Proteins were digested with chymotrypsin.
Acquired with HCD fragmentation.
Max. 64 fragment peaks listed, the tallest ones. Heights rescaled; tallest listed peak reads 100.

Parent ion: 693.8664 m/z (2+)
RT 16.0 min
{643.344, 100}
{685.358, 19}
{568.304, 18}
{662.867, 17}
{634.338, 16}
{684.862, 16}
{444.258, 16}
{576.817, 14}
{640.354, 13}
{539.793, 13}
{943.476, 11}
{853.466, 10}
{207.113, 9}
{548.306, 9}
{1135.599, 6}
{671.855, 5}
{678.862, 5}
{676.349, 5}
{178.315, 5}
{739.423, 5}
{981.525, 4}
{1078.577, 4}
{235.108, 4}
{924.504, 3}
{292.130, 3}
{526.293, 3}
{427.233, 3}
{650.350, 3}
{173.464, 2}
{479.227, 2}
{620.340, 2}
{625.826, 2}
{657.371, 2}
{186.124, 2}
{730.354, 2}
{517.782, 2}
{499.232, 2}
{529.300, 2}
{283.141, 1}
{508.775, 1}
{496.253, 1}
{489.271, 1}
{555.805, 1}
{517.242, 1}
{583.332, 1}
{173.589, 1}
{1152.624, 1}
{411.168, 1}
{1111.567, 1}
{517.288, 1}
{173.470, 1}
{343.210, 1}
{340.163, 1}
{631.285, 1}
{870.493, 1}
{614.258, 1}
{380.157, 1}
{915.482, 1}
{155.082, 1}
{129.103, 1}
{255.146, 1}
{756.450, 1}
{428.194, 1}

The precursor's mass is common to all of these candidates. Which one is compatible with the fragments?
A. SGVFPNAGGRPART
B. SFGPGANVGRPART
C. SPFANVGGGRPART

SFGPGANVGRPART, candidate B.

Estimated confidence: very high
Interpreted peaks: 155.08 int GP | 207.11 a2 | 235.11 b2 | 283.14 int GPGA | 292.13 b3 | 340.16 int PGAN | 427.23 y4-17 | 428.19 b5-18 | 444.26 y4 | 496.25 int PGANVG | 499.23 b6-18 | 517.24 b6 | 539.79 y11-17^2 | 548.31 y11^2 | 568.30 y12-17^2 | 576.82 y12^2 | 583.33 y5-17 | 614.26 b7-17 | 625.83 b13-17^2 | 631.29 b7 | 634.34 b13^2 | 640.35 y6-17 | 650.35 y13^2 | 684.86 parent-18^2 | 685.36 parent-17^2 | 730.35 b8 | 739.42 y7-17 | 756.45 y7 | 853.47 y8-17 | 870.49 y8 | 915.48 a10 | 924.50 y9-17 | 943.48 b10 | 981.53 y10-17 | 1078.58 y11-17 | 1111.57 b12 | 1135.60 y12-17 | 1152.62 y12